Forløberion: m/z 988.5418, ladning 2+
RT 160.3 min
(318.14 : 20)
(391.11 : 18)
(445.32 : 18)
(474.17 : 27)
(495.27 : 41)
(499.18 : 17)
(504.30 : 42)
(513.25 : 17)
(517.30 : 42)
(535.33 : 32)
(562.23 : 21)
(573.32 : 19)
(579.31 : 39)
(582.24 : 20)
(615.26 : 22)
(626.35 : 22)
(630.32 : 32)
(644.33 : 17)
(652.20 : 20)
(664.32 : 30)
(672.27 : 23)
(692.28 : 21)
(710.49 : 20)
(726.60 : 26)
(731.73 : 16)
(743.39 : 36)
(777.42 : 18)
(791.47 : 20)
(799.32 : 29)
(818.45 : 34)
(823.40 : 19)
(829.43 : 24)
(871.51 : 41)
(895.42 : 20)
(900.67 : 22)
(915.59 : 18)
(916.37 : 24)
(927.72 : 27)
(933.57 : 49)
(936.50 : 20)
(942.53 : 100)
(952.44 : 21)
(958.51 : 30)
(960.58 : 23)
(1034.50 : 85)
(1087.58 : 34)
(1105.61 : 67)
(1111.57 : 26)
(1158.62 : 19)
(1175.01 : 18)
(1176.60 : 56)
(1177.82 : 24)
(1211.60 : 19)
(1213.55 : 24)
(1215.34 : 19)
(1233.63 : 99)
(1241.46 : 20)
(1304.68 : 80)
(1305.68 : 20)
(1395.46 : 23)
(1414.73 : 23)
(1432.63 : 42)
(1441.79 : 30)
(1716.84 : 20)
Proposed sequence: AFILVQAGAATDSTIEQLK
Assignment confidence: 99%
Modified residues: none; Elemental formula: C88H146N22O29; Mass error: +3.3 ppm; Share of listed intensity explained: 50%; Bond coverage: 13 of 18; Precursor neutral mass: 1975.069 Da
Interpreted peaks: 445.32 [b4], 499.18 [y4-H2O], 517.30 [y4], 630.32 [y5], 672.27 [b6], 743.39 [b7], 818.45 [y7], 823.40 [y16²⁺], 871.51 [b9], 916.37 [y8-NH3], 933.57 [y8], 942.53 [b10], 1034.50 [y9], 1105.61 [y10], 1158.62 [b12], 1176.60 [y11], 1233.63 [y12], 1304.68 [y13], 1305.68 [y13 13C], 1414.73 [y14-H2O], 1432.63 [y14], 1441.79 [b15-H2O], 1716.84 [b17]

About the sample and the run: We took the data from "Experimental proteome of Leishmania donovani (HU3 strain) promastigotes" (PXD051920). The sample was obtained from Leishmania donovani. Conditions of this sample: strain: HU3; material: promastigote cells; time: mid-logarithmic growth phase; medium: RPMI with 10% fetal bovine serum and hemin. Proteins were proteolysed with trypsin. Instrument: LTQ Orbitrap Velos. Low-resolution MS/MS; allow 0.5 m/z on fragment masses.